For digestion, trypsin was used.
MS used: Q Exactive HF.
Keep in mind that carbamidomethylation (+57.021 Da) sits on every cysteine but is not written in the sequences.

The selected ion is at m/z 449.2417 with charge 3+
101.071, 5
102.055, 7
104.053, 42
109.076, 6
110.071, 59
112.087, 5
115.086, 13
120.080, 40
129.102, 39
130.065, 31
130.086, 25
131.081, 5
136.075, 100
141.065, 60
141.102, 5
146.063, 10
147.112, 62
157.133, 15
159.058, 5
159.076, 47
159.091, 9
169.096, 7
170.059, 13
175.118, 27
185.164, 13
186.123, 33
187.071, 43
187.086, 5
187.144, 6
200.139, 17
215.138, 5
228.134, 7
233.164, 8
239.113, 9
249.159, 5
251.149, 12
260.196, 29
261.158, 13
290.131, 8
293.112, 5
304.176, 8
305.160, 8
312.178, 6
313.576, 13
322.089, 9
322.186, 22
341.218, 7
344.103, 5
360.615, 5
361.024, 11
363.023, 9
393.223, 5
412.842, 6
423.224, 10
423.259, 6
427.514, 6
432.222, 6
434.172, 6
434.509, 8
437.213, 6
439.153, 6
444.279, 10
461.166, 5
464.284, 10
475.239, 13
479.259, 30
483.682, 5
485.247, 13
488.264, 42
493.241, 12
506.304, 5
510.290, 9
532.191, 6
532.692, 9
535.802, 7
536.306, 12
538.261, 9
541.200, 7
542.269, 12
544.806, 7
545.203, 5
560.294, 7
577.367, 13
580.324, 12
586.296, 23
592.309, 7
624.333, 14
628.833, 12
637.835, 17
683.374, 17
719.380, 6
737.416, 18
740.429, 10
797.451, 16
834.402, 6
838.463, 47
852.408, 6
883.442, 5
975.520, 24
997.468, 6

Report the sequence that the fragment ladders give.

The precursor has m/z 449.2417 and charge 3+, which gives a neutral mass of 1344.703 Da.

Stepping through the y ions from the C-terminus, beginning from water plus a proton (19.018):
y1 147.112: +128.094 = K
y2 260.196: +113.084 = L/I
y3 423.259: +163.063 = Y
y4 510.290: +87.031 = S
y5 624.333: +114.043 = N
y6 737.416: +113.083 = L/I
y7 838.463: +101.047 = T
y8 975.520: +137.057 = H
From the final y ion to the whole peptide (MH+): 370.19 = an open gap

Combined: <gap 370.19>HTLNSYLK. These steps give only the mass of each gap. Leu and Ile weigh the same, so both are written L.

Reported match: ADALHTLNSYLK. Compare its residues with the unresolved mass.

Gap 370.19 -> ADAL (370.185)
Total: 1344.704 Da calculated, 1344.703 Da from the precursor.

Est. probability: 99%
Ion assignments: 147.112 (y1), 260.196 (y2), 423.259 (y3), 510.290 (y4), 624.333 (y5), 737.416 (y6), 838.463 (y7), 975.520 (y8), 488.264 (y8++), 544.806 (y9++), 580.324 (y10++), 637.835 (y11++), 187.071 (b2), 129.102 (y1-H2O), 130.086 (y1-NH3), 479.259 (y8-H2O++), 535.802 (y9-H2O++), 628.833 (y11-H2O++), 159.076 (a2), 187.144 (int. TL-CO), 200.139 (int. LN-CO), 215.138 (int. TL), 228.134 (int. LN), 239.113 (int. HT), 251.149 (int. LH), 322.186 (int. ALH), 437.213 (int. DALH), 110.071 (H immonium), 136.075 (Y immonium)